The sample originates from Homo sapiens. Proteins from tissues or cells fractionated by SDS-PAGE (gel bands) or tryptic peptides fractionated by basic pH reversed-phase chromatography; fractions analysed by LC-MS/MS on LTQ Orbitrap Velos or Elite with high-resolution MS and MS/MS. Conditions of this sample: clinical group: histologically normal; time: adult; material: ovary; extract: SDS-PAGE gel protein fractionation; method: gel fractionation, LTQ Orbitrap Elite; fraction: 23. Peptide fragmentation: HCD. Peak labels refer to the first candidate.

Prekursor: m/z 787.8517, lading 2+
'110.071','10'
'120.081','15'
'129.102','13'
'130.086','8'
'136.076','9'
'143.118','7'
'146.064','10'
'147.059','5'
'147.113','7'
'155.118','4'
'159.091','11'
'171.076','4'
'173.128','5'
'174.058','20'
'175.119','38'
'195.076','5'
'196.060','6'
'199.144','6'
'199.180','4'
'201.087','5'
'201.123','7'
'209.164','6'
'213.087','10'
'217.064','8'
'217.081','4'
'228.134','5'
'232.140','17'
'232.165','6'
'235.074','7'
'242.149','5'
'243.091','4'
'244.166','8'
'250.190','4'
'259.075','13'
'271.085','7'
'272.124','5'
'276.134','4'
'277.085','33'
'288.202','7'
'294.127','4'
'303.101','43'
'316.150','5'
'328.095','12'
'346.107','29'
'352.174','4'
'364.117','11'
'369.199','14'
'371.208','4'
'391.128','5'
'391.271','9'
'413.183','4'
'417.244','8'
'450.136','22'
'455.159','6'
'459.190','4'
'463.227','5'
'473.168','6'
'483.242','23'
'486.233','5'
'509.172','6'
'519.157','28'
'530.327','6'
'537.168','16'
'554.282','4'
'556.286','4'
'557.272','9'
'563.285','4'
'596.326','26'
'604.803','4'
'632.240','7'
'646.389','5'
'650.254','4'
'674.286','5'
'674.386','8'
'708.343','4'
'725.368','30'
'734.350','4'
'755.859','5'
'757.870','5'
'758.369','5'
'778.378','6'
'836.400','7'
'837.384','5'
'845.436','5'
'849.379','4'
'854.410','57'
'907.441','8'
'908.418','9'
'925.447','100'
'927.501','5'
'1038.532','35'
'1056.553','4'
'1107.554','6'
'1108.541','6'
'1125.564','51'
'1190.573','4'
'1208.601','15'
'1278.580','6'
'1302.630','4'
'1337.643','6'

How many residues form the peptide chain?
The peptide has 13 residues.

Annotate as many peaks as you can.
175.119 y1 +R; 232.140 y2 +G; 369.199 y3 +H; 483.242 y4 +N; 596.326 y5 +L; 725.368 y6 +E; 854.410 y7 +E; 925.447 y8 +A; 463.227 y8(2+); 1038.532 y9 +L; 1125.564 y10 +S; 563.285 y10(2+); 174.058 b1 +(ac)-M; 303.101 b2 +E; 450.136 b3 +M(ox); 537.168 b4 +S; 650.254 b5 +L; 352.174 y3-17; 708.343 y6-17; 836.400 y7-18; 837.384 y7-17; 907.441 y8-18; 908.418 y8-17; 1107.554 y10-18; 1108.541 y10-17; 554.282 y10-18(2+); 1208.601 y11-64; 1337.643 y12-64; 473.168 b4-64; 519.157 b4-18; 632.240 b5-18; 146.064 a1; 509.172 a4; 173.128 int(SL-28); 201.087 int(AE); 201.123 int(SL); 217.064 int(M(ox)S-18); 228.134 int(LN); 235.074 int(M(ox)S); 259.075 int(EM(ox)-18); 277.085 int(EM(ox)); 346.107 int(EM(ox)S-18); 364.117 int(EM(ox)S); 110.071 immonium H

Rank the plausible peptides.
(ac)-MEM(ox)SLAEELNHGR
P(correct): 99%

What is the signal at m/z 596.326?
m/z: 596.326 | Ion: y5 | Description: the last 5 residues (LNHGR), charge 1+

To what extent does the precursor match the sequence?
Error in ppm: +1.5 (calculated m/z 787.8505).